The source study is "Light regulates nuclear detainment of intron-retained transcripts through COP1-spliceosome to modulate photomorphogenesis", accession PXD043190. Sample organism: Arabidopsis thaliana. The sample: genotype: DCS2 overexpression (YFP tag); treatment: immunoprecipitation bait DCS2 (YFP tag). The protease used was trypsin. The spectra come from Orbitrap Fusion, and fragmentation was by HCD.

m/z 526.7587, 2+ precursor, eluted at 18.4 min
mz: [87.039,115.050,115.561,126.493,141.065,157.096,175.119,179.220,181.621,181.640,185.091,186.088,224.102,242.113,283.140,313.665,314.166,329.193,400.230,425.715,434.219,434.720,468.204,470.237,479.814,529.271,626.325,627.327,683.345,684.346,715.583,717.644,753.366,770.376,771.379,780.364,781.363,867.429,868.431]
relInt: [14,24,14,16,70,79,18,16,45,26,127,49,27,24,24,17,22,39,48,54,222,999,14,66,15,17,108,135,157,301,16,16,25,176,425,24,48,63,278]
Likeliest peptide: GGAPSGPEAGPR
Assignment confidence: 99%
Alternatives: none
PTMs: none | Molecular formula: C43H69N15O16 | Error: -1.7 ppm | Backbone bonds with an ion: 9 of 11 | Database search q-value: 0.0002 | Precursor neutral mass: 1051.503 Da | Specificity: one end was not made by the enzyme | Order taken from the database: G10-P11
Ion assignments: 115.050 is b2, 175.119 is y1, 186.088 is b3, 224.102 is internal PSG-H2O, 242.113 is internal PSG, 283.140 is b4, 313.665 is y6++, 329.193 is y3, 400.230 is y4, 434.219 is y9++, 468.204 is internal PSGPE, 529.271 is y5, 626.325 is y6, 683.345 is y7, 770.376 is y8, 867.429 is y9